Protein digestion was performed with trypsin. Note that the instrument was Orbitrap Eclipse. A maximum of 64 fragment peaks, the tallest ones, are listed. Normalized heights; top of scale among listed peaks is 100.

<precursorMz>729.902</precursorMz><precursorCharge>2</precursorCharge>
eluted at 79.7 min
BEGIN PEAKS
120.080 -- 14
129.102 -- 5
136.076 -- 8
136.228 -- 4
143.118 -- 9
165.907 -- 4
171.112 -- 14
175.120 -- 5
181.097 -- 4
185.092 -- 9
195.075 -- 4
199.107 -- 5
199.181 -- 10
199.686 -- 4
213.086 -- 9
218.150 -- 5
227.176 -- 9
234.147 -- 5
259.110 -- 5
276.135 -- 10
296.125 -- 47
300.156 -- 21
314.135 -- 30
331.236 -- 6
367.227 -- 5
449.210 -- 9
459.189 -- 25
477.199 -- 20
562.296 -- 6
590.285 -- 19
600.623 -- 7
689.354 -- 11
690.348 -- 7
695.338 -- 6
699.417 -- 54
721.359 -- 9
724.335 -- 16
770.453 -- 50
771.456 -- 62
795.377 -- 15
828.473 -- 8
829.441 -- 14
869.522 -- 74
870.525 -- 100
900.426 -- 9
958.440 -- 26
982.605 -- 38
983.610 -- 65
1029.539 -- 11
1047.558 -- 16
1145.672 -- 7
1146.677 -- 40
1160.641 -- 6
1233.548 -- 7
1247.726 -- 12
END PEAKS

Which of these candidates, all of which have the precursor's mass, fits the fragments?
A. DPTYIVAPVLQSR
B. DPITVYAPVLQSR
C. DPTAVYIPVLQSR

Result: A, DPTYIVAPVLQSR.

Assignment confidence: very high
Peak assignments: 136.076 imm Y | 143.118 int. VA-CO | 171.112 int. VA | 175.120 y1 | 181.097 int. PT-H2O | 185.092 a2 | 195.075 b2-H2O | 199.107 int. PT | 213.086 b2 | 296.125 b3-H2O | 314.135 b3 | 459.189 b4-H2O | 477.199 b4 | 590.285 b5 | 689.354 b6 | 699.417 y6 | 770.453 y7 | 869.522 y8 | 982.605 y9 | 1145.672 y10